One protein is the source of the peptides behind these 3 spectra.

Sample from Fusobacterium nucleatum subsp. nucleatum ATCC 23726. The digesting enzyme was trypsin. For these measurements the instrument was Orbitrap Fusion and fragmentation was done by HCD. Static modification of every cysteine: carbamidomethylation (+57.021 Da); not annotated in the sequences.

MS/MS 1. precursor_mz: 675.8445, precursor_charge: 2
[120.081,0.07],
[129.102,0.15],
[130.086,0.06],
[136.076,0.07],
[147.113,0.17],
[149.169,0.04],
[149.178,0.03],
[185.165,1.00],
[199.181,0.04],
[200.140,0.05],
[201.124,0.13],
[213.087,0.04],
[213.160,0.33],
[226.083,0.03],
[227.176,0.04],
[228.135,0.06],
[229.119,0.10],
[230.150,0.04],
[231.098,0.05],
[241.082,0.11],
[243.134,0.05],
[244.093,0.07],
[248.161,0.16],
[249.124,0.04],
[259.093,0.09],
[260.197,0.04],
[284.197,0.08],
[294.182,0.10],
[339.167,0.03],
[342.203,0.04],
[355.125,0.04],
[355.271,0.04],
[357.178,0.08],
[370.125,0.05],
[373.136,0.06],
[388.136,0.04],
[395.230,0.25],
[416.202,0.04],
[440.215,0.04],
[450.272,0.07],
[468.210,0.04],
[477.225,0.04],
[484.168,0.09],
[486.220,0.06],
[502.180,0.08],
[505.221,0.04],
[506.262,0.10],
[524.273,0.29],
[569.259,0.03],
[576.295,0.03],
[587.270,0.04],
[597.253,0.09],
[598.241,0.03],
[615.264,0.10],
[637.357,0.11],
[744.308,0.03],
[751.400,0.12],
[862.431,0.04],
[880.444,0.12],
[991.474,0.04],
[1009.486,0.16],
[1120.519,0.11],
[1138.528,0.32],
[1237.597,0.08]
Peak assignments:
147.11 y1 +K
248.16 y2 +T
395.23 y3 +F
524.27 y4 +E
637.36 y5 +I
751.40 y6 +N
880.44 y7 +E
1009.49 y8 +E
1138.53 y9 +E
1237.60 y10 +V
213.16 b2 +IV
342.20 b3 +E
129.10 y1-18
130.09 y1-17
230.15 y2-18
506.26 y4-18
862.43 y7-18
991.47 y8-18
1120.52 y9-18
185.17 a2
200.14 internal-NI-28
201.12 internal-VE-28
226.08 internal-EN-18
228.14 internal-NI
229.12 internal-VE
231.10 internal-EE-28
241.08 internal-EE-18
243.13 internal-IE
244.09 internal-EN
249.12 internal-FT
259.09 internal-EE
339.17 internal-ENI-18
355.13 internal-EEN-18
357.18 internal-ENI
370.13 internal-EEE-18
373.14 internal-EEN
388.14 internal-EEE
486.22 internal-EENI
502.18 internal-EEEN
120.08 F immonium
Putative peptide: IVEEENIEFTK
Probability: 99%

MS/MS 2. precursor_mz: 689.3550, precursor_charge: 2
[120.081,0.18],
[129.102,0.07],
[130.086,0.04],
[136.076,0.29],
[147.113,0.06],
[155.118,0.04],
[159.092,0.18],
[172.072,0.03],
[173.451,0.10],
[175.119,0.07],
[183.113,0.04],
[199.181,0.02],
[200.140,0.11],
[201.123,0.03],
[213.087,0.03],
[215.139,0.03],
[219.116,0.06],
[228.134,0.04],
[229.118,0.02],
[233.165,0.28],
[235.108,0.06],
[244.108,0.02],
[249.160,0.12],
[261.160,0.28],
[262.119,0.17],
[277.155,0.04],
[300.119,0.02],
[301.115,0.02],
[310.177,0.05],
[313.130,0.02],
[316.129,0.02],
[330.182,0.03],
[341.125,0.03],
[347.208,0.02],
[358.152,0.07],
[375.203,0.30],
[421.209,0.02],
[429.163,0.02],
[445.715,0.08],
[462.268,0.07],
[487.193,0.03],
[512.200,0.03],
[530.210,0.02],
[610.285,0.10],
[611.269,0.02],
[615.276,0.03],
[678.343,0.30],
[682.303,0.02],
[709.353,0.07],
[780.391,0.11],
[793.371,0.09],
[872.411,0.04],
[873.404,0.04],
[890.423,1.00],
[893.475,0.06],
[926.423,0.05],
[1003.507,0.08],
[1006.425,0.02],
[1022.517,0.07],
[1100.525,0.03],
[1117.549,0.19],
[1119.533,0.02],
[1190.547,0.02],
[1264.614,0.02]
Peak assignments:
175.12 y1 +R
462.27 y4 +TVS
678.34 y6 +SE
793.37 y7 +D
890.42 y8 +P
445.72 y8^2+
1003.51 y9 +L
1117.55 y10 +N
1264.61 y11 +F
261.16 b2 +IF
375.20 b3 +N
872.41 y8-18
873.40 y8-17
1100.53 y10-17
233.17 a2
347.21 a3
183.11 internal-TV-18
200.14 internal-NL-28
201.12 internal-TV
213.09 internal-PD
228.13 internal-NL
262.12 internal-FN
300.12 internal-PDS
429.16 internal-PDSE
530.21 internal-PDSET
120.08 F immonium
Putative peptide: IFNLPDSETVSR
Probability: 99%

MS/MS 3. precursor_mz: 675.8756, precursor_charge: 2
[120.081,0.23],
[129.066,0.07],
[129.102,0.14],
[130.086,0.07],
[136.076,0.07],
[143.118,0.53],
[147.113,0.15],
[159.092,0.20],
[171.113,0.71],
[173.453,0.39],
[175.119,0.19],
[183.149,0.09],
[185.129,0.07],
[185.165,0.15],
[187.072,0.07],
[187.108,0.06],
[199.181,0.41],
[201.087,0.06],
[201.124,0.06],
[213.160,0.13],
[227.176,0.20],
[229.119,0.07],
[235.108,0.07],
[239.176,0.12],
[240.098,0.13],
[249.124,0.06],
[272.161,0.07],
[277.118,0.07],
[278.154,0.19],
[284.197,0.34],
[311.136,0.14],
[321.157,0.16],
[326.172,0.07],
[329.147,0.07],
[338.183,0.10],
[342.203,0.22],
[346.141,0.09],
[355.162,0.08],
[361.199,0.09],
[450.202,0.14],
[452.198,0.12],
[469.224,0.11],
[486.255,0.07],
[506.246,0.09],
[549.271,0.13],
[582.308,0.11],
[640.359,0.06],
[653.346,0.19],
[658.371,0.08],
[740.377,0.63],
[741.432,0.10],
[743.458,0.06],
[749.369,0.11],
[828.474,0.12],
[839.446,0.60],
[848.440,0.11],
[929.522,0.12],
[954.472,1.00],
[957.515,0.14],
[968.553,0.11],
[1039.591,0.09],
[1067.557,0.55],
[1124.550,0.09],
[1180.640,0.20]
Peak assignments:
175.12 y1 +R
338.18 y2 +Y
469.22 y3 +M
582.31 y4 +I
653.35 y5 +A
740.38 y6 +S
839.45 y7 +V
954.47 y8 +D
1067.56 y9 +L
1180.64 y10 +L
640.36 y11^2+ +V
171.11 b2 +AV
284.20 b3 +L
321.16 y2-17
452.20 y3-17
143.12 a2
185.13 internal-AI
185.17 internal-VL-28
187.11 internal-VS
199.18 internal-LL-28
201.12 internal-LD-28
213.16 internal-VL
227.18 internal-LL
229.12 internal-LD
272.16 internal-SAI
342.20 internal-LLD
136.08 Y immonium
Putative peptide: AVLLDVSAIMYR
Probability: 99%

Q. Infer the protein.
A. DNA polymerase I (polA, D5RBN6).

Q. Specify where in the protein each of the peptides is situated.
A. AVLLDVSAIMYR (4-15), IVEEENIEFTK (317-327), IFNLPDSETVSR (723-734).

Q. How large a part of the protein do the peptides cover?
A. covered=35; length=911 residues; coverage=4%